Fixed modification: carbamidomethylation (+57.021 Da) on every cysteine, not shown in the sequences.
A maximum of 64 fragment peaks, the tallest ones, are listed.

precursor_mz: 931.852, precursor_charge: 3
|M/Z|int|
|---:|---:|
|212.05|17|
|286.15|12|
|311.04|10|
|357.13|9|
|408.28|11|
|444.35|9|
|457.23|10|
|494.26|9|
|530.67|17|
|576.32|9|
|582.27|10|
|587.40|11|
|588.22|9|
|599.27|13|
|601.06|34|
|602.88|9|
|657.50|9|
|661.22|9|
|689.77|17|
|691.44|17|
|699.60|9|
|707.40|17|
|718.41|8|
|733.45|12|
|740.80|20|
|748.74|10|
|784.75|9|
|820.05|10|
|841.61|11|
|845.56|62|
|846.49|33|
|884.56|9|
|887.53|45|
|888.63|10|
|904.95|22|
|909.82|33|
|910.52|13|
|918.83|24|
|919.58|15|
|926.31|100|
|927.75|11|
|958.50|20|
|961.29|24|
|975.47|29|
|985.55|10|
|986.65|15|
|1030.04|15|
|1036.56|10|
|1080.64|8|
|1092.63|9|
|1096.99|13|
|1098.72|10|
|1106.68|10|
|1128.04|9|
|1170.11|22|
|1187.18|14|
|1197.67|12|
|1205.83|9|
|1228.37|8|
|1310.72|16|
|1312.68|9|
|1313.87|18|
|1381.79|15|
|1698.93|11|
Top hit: AAAVLRPSGTLYLVANTHLPYEAPLR
Probability correct: 0.90
Cleavages seen: 9 of 25
Order taken from the database: A1-R6, P7-Y12, N16-T17, P20-E22, A23-R26
Annotated peaks: 408.28 is b_5-18 | 582.27 is b_6 | 601.06 is b_12^2 | 657.50 is b_13^2 | 691.44 is y_12^2 | 707.40 is b_14^2 | 733.45 is b_15-18^2 | 740.80 is y_13^2 | 845.56 is y_7 | 846.49 is y_7 13C | 909.82 is b_18-18^2 | 918.83 is b_18^2 | 926.31 is parent-18^3 | 958.50 is y_8 | 975.47 is b_19^2 | 1106.68 is y_20^2 | 1170.11 is b_22^2 | 1310.72 is y_11 | 1313.87 is b_13 | 1381.79 is y_12 | 1698.93 is b_17

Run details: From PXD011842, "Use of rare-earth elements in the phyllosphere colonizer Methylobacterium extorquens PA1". The sample originates from Methylorubrum extorquens PA1. Conditions of this sample: strain: PA1; material: bacterial cells. Digestion protease: trypsin. The spectra come from Orbitrap Fusion, and fragmentation was by HCD. Fragments were measured at unit resolution, so match them within 0.5 m/z.